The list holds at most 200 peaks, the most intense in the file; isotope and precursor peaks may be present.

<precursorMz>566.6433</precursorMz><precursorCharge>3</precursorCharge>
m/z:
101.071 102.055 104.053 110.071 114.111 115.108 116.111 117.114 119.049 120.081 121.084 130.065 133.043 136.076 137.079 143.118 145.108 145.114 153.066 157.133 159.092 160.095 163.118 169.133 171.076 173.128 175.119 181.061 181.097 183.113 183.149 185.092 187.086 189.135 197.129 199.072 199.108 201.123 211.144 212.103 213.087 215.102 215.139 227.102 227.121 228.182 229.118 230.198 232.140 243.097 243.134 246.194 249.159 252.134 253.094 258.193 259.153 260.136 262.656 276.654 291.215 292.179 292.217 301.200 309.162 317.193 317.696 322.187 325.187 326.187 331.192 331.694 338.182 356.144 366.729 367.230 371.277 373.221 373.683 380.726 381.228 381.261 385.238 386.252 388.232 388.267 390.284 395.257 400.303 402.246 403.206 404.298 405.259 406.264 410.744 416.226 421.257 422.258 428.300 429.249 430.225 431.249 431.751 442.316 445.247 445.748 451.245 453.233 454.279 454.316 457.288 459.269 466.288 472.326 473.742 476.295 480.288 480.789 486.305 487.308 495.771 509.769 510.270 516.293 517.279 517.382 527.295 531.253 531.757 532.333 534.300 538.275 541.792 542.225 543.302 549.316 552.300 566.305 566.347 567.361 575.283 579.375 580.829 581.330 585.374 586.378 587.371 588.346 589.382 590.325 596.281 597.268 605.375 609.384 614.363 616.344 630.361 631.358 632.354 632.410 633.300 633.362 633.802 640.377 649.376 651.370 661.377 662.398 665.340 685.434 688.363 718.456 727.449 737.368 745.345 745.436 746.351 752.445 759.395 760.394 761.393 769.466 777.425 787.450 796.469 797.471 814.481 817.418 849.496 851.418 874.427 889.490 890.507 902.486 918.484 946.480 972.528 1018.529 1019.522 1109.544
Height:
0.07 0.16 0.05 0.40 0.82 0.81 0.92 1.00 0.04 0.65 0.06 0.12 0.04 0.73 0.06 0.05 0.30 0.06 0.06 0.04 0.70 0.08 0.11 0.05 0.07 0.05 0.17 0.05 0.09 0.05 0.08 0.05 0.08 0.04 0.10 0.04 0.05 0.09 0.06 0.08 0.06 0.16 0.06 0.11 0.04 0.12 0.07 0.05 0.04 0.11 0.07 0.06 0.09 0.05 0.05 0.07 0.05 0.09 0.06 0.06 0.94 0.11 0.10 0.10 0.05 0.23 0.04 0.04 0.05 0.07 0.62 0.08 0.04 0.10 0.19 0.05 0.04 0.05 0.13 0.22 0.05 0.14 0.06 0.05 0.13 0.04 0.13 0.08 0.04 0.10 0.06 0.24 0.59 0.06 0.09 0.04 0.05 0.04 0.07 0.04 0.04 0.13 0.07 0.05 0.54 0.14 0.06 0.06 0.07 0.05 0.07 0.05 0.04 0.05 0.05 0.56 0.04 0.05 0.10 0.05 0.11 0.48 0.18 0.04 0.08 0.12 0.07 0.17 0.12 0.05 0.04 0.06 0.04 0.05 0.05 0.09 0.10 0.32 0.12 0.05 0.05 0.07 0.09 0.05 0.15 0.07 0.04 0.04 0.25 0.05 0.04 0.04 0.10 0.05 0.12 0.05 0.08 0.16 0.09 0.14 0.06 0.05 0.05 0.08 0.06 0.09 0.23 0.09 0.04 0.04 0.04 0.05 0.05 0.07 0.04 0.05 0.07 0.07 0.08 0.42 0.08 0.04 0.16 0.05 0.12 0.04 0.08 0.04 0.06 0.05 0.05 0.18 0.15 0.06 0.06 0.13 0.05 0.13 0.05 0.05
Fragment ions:
  102.055 imm. E
  114.111 reporter ion
  115.108 reporter ion
  116.111 reporter ion
  117.114 reporter ion
  120.081 imm. F
  121.084 imm. F 13C
  136.076 imm. Y
  137.079 imm. Y 13C
  145.108 intact tag
  159.092 imm. W
  160.095 imm. W 13C
  291.215 y1
  292.179 b1
  292.217 y1 13C
  356.144 PEE internal
  388.232 y2-NH3
  405.259 b2
  406.264 b2 13C
  459.269 y3-NH3
  476.295 y3
  542.225 PEEW internal
  589.382 y4
  631.358 b4
  752.445 y5
  760.394 b5
  761.393 b5 13C
  918.484 a6
  946.480 b6
  1109.544 b7
Peptide candidates:
- [+144.1021]-FLPEEWYIANK[+144.1021] 99%
Modifications: an iTRAQ 4-plex tag on the N-terminus and an iTRAQ 4-plex tag on K11 | Formula: C77[13C]6H120N16[15N]2O20 | Theoretical neutral mass: 1696.9068 Da | Error: +0.7 ppm | Matched intensity: 41% | Cleavages seen: 8 of 10 | Source protein: Tektin-1 (Tekt1, Q9DAJ2) | Neutral mass: 1696.908 Da

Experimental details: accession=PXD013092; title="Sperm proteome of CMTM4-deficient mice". The sample derives from Mus musculus. Experimental condition: material: sperm; itraq mix: Cmtm4 knockout and wild type. The protease here was trypsin. Source instrument: Q Exactive.